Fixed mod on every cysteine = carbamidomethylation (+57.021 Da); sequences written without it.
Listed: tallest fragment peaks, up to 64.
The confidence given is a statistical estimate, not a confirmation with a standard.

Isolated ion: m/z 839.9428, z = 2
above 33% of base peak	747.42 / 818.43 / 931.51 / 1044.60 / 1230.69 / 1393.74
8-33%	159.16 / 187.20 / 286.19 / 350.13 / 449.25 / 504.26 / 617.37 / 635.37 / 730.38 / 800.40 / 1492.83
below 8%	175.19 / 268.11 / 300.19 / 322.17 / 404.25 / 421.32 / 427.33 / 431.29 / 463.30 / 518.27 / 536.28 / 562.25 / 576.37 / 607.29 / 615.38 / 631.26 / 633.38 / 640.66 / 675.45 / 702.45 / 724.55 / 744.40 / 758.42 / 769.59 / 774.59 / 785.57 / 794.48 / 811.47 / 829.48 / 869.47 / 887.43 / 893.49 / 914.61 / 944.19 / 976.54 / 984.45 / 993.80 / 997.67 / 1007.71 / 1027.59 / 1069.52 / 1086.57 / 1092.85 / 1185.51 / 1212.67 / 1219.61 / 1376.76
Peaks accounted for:
  175.19 y1+
  504.26 y4+
  633.38 y5+
  747.42 y6+
  818.43 y7+
  931.51 y8+
  1044.60 y9+
  1230.69 y10+
  1393.74 y11+
  1492.83 y12+
  187.20 b2+
  286.19 b3+
  449.25 b4+
  635.37 b5+
  615.38 y5-H2O+
  800.40 y7-H2O+
  1027.59 y9-NH3+
  1212.67 y10-H2O+
  1376.76 y11-NH3+
  268.11 b3-H2O+
  431.29 b4-H2O+
  617.37 b5-H2O+
  421.32 a4+
  730.38 b6-H2O+ or y6-NH3+
Interpretation: SVVYWLLANETLDR
Posterior probability: 99%
Modified residues: none
Calculated mass: 1677.8726 Da
Intensity explained: 75%
Cleavages seen: 10 of 13
Measured neutral mass: 1677.871 Da

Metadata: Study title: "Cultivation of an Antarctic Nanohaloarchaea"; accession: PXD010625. Sample conditions: run type: fraction series; organism: Candidatus Nanohaloarchaeum antarcticus with Halorubrum lacusprofundi (enrichment co-culture); material: cells (whole cell protein extract); extract: SDS-PAGE gel slice, in-gel trypsin digest; fraction: gel slice below 52 kDa. Proteins were cut into peptides with trypsin. Mass spectrometer used: Orbitrap Fusion Lumos. MS2 resolution: low (0.5 m/z tolerance).